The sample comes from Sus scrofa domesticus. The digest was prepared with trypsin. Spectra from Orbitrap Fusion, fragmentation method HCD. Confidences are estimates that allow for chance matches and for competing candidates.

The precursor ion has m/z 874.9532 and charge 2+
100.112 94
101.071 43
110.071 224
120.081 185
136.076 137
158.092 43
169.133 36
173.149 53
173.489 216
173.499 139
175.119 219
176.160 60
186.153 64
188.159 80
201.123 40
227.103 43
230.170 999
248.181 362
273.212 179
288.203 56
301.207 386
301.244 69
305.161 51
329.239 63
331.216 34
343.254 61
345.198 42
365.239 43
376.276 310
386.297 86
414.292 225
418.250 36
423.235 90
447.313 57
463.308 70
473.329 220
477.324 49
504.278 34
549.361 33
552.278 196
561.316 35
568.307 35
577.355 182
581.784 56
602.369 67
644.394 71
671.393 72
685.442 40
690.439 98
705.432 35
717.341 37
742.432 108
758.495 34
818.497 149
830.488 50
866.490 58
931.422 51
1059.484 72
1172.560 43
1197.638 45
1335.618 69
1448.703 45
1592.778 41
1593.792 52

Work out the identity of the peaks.
175.119 [y1 +R] | 423.235 [y3 +TF] | 552.278 [y4 +E] | 931.422 [y7 +YTD] | 1059.484 [y8 +Q] | 1172.560 [y9 +L] | 1335.618 [y10 +Y] | 1448.703 [y11 +I] | 301.207 [b1 +[+229.1629]-A] | 414.292 [b2 +I] | 577.355 [b3 +Y] | 690.439 [b4 +L] | 818.497 [b5 +Q] | 1197.638 [b8 +YTD] | 158.092 [y1-NH3] | 305.161 [y2-NH3] | 273.212 [a1] | 386.297 [a2] | 549.361 [a3] | 101.071 [immonium Q] | 120.081 [immonium F] | 136.076 [immonium Y] | 230.170 [intact tag]

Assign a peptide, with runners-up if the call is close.
#1 [+229.1629]-AIYLQYTDETFR (0.99)